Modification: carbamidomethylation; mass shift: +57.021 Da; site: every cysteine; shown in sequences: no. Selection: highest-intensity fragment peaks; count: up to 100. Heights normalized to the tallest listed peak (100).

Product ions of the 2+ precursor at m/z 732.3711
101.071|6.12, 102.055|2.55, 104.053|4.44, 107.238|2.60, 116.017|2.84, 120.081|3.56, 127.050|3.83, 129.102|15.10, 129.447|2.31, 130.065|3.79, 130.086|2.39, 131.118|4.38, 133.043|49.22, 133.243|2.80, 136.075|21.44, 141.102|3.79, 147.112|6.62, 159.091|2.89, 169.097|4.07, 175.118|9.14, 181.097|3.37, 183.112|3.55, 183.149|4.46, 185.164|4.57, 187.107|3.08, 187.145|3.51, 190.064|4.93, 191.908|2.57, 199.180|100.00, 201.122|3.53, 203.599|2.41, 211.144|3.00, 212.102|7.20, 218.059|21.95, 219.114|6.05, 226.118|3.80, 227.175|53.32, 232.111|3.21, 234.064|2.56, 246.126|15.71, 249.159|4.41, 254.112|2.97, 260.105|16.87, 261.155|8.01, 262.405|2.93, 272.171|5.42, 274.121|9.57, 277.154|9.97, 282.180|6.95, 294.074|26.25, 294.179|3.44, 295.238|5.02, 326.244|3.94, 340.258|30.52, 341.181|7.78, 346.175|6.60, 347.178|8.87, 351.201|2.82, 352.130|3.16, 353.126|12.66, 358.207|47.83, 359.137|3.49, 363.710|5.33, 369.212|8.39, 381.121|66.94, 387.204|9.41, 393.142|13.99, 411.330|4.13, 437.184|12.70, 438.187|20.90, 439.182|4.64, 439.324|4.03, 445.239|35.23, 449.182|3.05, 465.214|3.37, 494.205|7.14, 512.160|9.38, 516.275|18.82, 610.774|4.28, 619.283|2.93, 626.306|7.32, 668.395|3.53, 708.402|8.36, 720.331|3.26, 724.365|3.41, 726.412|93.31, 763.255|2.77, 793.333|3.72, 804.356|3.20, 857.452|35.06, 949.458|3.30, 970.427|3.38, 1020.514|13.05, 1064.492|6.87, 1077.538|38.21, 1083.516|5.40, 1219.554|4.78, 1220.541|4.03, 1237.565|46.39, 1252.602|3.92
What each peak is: 147.112 is y1 +K; 261.155 is y2 +N; 358.207 is y3 +P; 445.239 is y4 +S; 516.275 is y5 +A; 726.412 is y7 +PL; 363.710 is y7 2+; 857.452 is y8 +M; 1020.514 is y9 +Y; 1077.538 is y10 +G; 1237.565 is y11 +C; 619.283 is y11 2+; 227.175 is b2 +LI; 387.204 is b3 +C; 129.102 is y1-H2O; 130.086 is y1-NH3; 341.181 is y3-NH3; 708.402 is y7-H2O; 1219.554 is y11-H2O; 1220.541 is y11-NH3; 610.774 is y11-NH3 2+; 199.180 is a2; 183.149 is int. PL-CO; 190.064 is int. CG-CO; 211.144 is int. PL; 212.102 is int. PN; 218.059 is int. CG; 246.126 is int. IC-CO; 274.121 is int. IC; 282.180 is int. PLA; 352.130 is int. GYM; 369.212 is int. PLAS; 381.121 is int. CGY; 449.182 is int. GYMP; 494.205 is int. ICGY; 512.160 is int. CGYM; 104.053 is imm. M; 133.043 is imm. C(cam); 136.075 is imm. Y
Putative IDs:
1. LICGYMPLASPNK [99%]
Molecular formula: C65H106N16O18S2
Explained intensity: 69%
Bonds covered: 10 of 12
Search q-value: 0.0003
Protein match: 26S proteasome regulatory subunit RPN3 (LOC116304446, A0A6P8IS90)
Order taken from the database: P7-L8

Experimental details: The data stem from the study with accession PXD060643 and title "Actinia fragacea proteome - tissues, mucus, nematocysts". Sample source (organism): Actinia fragacea. Conditions of this sample: material: nematocysts; extract: SDT buffer protein extract, trypsin digest. Digested with trypsin. Note that the instrument was Q Exactive HF.